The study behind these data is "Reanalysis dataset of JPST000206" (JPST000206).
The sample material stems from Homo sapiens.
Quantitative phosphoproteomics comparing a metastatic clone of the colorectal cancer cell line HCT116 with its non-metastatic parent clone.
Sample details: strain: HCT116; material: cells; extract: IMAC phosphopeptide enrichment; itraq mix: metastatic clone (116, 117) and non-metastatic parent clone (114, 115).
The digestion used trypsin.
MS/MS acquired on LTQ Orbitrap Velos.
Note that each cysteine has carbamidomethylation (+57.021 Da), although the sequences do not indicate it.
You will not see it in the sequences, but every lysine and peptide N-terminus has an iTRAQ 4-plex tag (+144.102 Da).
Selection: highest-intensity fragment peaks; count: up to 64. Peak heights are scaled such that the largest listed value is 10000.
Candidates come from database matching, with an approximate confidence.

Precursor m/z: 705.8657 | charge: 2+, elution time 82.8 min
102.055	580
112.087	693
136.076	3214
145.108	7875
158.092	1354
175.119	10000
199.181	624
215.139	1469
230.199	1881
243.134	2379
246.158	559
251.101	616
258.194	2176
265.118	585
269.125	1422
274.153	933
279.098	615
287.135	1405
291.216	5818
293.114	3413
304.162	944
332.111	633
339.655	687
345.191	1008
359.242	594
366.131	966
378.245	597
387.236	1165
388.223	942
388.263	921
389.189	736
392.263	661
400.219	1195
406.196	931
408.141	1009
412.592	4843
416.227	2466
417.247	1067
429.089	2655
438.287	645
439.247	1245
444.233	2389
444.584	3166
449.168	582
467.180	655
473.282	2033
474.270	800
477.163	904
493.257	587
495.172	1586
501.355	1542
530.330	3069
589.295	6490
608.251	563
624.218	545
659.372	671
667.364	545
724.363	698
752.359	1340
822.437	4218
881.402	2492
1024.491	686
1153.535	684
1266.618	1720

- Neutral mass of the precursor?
  By the relation M = (m/z − 1.00728) × 2, M is 1409.717 Da.

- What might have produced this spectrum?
  LESDYEILER, probability 0.99

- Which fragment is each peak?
  102.055 [E immonium] | 112.087 [R-NH3 immonium] | 136.076 [Y immonium] | 145.108 [cleaved tag] | 158.092 [y(1)-NH3] | 175.119 [y(1)] | 215.139 [int(EI-CO)] | 230.199 [a(1)] | 243.134 [int(EI)] | 251.101 [int(DY-CO)] | 258.194 [b(1)] | 265.118 [int(YE-CO)] | 279.098 [int(DY)] | 287.135 [y(2)-NH3] | 293.114 [int(YE)] | 304.162 [y(2)] | 332.111 [int(ESD)] | 359.242 [a(2)] | 366.131 [int(SDY)] | 387.236 [b(2)] | 400.219 [y(3)-NH3] | 406.196 [int(YEI)] | 408.141 [int(DYE)] | 417.247 [y(3)] | 474.270 [b(3)] | 495.172 [int(ESDY)] | 530.330 [y(4)] | 589.295 [b(4)] | 659.372 [y(5)] | 724.363 [a(5)] | 752.359 [b(5)] | 822.437 [y(6)] | 881.402 [b(6)] | 1024.491 [y(8)] | 1153.535 [y(9)]

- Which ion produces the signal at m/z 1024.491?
  The peak at m/z 1024.491 is assigned to y(8), which represents the last 8 residues (SDYEILER), charge 1+.

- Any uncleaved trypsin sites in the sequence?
  Count: 0.

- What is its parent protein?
  Isoleucine--tRNA ligase, cytoplasmic (IARS1, P41252), residues 269 to 278.